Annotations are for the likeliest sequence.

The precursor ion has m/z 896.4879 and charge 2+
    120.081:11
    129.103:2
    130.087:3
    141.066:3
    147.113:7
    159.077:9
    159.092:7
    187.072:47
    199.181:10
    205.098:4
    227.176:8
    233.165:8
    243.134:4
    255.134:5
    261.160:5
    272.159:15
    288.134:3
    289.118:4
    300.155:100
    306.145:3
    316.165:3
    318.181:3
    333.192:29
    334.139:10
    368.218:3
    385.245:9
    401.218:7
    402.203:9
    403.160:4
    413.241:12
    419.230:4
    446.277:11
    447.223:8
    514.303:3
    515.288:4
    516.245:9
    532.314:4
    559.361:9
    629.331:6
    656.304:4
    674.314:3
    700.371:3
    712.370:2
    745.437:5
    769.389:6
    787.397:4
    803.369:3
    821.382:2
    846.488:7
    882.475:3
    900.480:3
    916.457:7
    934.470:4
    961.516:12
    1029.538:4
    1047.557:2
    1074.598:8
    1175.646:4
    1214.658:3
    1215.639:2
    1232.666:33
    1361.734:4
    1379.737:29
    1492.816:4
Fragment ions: {"147.113": "y1", "333.192": "y2", "446.277": "y3", "559.361": "y4", "745.437": "y5", "846.488": "y6", "961.516": "y7", "1074.598": "y8", "1175.646": "y9", "1232.666": "y10", "1379.737": "y11", "1492.816": "y12", "187.072": "b2", "300.155": "b3", "413.241": "b4", "129.103": "y1-H2O", "130.087": "y1-NH3", "316.165": "y2-NH3", "1214.658": "y10-H2O", "1215.639": "y10-NH3", "1361.734": "y11-H2O", "700.371": "b7-H2O", "159.077": "a2", "272.159": "a3", "385.245": "a4", "199.181": "internal-LL-CO", "205.098": "internal-FG", "227.176": "internal-LL", "233.165": "internal-LF-CO", "243.134": "internal-EL", "261.160": "internal-LF", "288.134": "internal-TW", "306.145": "internal-FGT", "318.181": "internal-LFG", "401.218": "internal-TWL", "403.160": "internal-DTW", "419.230": "internal-LFGT", "514.303": "internal-TWLI", "516.245": "internal-IDTW", "120.081": "immonium F", "159.092": "immonium W"}
Interpretation: GELLFGTIDTWLIWK
Probability correct: 0.99
Other possibilities: none in contention
Modifications: none | Formula: C88H130N18O22 | Precursor error: +0.3 ppm | Matched intensity: 82% | Bond coverage: 13 of 14 | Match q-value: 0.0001 | Protein's organism: Bacillus subtilis | Order taken from the database: G1-E2

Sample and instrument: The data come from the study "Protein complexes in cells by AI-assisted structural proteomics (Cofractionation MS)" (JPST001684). This one is from Bacillus subtilis subsp. subtilis str. 168. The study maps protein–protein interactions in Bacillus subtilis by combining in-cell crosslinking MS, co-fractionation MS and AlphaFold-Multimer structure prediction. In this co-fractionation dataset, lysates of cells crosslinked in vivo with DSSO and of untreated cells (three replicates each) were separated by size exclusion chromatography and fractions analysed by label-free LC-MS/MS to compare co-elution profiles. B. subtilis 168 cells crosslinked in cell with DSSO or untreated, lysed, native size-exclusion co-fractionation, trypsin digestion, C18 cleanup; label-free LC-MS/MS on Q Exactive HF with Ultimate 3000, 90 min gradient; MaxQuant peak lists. Digest: trypsin.